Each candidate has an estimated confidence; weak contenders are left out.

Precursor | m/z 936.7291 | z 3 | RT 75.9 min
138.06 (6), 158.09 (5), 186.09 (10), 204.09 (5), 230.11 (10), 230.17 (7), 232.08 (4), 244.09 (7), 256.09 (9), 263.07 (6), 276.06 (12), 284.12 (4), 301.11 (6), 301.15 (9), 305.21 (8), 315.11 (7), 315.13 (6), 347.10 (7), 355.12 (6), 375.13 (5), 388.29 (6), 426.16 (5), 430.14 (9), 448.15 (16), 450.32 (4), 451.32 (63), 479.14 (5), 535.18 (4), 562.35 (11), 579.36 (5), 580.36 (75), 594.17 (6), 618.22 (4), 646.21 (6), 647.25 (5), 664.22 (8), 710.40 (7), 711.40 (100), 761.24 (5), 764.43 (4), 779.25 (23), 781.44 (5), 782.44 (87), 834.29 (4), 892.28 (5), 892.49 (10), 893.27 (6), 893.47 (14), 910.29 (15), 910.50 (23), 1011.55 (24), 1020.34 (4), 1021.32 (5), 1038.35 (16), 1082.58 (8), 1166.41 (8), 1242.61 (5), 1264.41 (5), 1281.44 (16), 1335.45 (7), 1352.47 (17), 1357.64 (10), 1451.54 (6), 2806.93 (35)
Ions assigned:
158.09  a(2)
186.09  b(2)
230.11  int(TQ)
232.08  int(C(+57.02)A)
244.09  int(QD)
263.07  int(DM(+15.99))
276.06  int(DC(+57.02))
301.11  b(3)
301.15  int(ATQ)
305.21  whole tag
315.13  int(QDA)
347.10  int(DC(+57.02)A)
375.13  int(DMQ)
430.14  b(4)-H2O
448.15  b(4)
451.32  y(1)
479.14  int(DM(+15.99)SE)
535.18  b(5)
562.35  y(2)-H2O
580.36  y(2)
646.21  b(6)-H2O
664.22  b(6)
711.40  y(3)
761.24  b(7)-H2O
764.43  y(4)-H2O
779.25  b(7)
782.44  y(4)
892.28  b(8)-H2O
892.49  y(5)-H2O
893.27  b(8)-NH3
893.47  y(5)-NH3
910.29  b(8)
910.50  y(5)
1011.55  y(6)
1020.34  b(9)-H2O
1021.32  b(9)-NH3
1038.35  b(9)
1082.58  y(7)
1166.41  b(10)
1242.61  y(8)
1264.41  b(11)-NH3
1281.44  b(11)
1335.45  b(12)-NH3
1352.47  b(12)
1357.64  y(9)
1451.54  b(13)
Proposed sequence: NADM(+15.99)SEDMQQDAVDC(+57.02)ATQAMEK(+304.21)
Chance of being right: 0.99
Alternatives: none
Modifications: oxidation on M4, carbamidomethylation on C15 and a TMTpro tag on K22 | Matched intensity: 85% | Cleavages seen: 20 of 21 | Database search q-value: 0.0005 | Protein match: Dynein light chain 2, cytoplasmic (Dynll2, Q78P75) | Protein positions: 10-31 | Order taken from the database: N1-A2

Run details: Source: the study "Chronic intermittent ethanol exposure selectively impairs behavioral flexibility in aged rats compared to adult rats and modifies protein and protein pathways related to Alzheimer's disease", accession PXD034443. Origin (species): Rattus norvegicus. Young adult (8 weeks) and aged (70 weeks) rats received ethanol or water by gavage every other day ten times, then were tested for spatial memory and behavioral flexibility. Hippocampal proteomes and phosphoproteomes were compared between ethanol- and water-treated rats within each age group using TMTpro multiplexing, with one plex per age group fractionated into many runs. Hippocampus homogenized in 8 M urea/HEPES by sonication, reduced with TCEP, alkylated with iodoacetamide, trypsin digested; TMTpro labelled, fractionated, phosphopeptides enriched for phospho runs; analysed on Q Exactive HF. Experimental condition: material: hippocampus; time: young adult (8 weeks old at start); tmt mix: ethanol gavage and water gavage rats; fraction: 1. Proteins were proteolysed with trypsin. Instrument used: Q Exactive HF.